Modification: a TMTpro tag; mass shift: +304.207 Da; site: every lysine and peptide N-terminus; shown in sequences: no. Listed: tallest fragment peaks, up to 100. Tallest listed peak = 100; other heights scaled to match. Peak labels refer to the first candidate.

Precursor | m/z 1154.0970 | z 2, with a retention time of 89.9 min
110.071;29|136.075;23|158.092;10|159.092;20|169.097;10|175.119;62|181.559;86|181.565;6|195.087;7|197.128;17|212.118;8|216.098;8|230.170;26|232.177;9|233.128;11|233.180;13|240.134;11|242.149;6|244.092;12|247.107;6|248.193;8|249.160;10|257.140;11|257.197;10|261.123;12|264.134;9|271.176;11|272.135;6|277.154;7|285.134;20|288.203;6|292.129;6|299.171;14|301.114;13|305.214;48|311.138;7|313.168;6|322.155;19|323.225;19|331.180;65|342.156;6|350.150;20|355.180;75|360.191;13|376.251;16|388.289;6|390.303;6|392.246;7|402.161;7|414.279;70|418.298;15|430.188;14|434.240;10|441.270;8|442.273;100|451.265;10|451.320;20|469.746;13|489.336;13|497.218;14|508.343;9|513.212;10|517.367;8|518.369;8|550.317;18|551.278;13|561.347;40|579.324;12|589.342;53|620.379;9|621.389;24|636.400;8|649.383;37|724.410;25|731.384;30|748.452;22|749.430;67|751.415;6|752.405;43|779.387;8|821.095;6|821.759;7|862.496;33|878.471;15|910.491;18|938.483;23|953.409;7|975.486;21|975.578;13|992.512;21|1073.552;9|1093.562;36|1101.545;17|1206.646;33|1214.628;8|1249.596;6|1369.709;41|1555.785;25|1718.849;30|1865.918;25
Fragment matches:
y1 +R: 175.12
y2 +L: 288.20
y3 +Y: 451.27
y4 +Q: 579.32
y6 +GI: 749.43
y7 +E: 878.47
y8 +N: 992.51
y9 +T: 1093.56
y10 +L: 1206.65
y11 +Y: 1369.71
y12 +W: 1555.79
y13 +Y: 1718.85
y14 +F: 1865.92
b1 +H: 442.27
b2 +F: 589.34
b3 +Y: 752.41
b4 +W: 938.48
b5 +Y: 1101.55
b6 +L: 1214.63
y1-NH3: 158.09
y2-NH3: 271.18
y3-NH3: 434.24
y8-NH3: 975.49
a1: 414.28
a2: 561.35
a3: 724.41
a4: 910.49
a5: 1073.55
int(TN): 216.10
int(IQ): 242.15
int(NE): 244.09
int(YL-CO): 249.16
int(QY-CO): 264.13
int(YL): 277.15
int(QY): 292.13
int(GIQ): 299.17
int(NEG): 301.11
int(FY): 311.14
int(YW-CO): 322.16
int(YW): 350.15
int(TNEG): 402.16
int(FYW): 497.22
int(YWY): 513.21
imm. H: 110.07
imm. Y: 136.08
imm. W: 159.09
whole tag: 305.21
Ranked matches:
1. HFYWYLTNEGIQYLR (high, 99%)
Explained intensity: 57% | Organism: Homo sapiens | Precursor neutral mass: 2306.179 Da | Residues whose order the peaks leave open: G10-I11

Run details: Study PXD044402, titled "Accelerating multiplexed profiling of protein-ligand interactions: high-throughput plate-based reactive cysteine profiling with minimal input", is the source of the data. This one is from Homo sapiens. Recorded for this sample: strain: HEK293T; material: cell lysate; extract: DBIA-labelled cysteine peptides, streptavidin enrichment. Proteins were proteolysed with trypsin. The fragmentation method was HCD, and the measurements were made on Orbitrap Eclipse.